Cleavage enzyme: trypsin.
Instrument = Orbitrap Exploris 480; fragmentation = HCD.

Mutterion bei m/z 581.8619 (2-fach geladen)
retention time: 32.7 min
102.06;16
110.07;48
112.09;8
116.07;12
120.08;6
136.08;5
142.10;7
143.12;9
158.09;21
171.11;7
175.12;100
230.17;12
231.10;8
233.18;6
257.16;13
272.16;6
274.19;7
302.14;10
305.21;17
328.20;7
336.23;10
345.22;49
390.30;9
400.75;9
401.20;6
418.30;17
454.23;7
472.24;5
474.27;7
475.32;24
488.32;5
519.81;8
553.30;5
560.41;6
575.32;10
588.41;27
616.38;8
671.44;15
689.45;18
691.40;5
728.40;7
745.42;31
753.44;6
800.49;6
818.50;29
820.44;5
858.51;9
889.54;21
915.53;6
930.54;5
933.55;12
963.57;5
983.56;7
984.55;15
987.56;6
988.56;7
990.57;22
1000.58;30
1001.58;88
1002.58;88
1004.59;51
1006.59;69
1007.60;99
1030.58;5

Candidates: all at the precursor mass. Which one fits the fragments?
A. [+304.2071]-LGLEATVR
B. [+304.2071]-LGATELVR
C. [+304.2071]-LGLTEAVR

[+304.2071]-LGLTEAVR, listed as C.

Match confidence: secure, 99%
Assignments: imm E 102.06; imm R-NH3 112.09; y1-NH3 158.09; y1 175.12; y2-NH3 257.16; int(GLT) 272.16; y2 274.19; int(TEA) 302.14; whole tag 305.21; y3-NH3 328.20; y3 345.22; a1 390.30; int(GLTE) 401.20; b1 418.30; y4 474.27; b2 475.32; a3 560.41; y5 575.32; b3 588.41; b4-H2O 671.44; b4 689.45; y7-NH3 728.40; y7 745.42; b5-H2O 800.49; b5 818.50; b6 889.54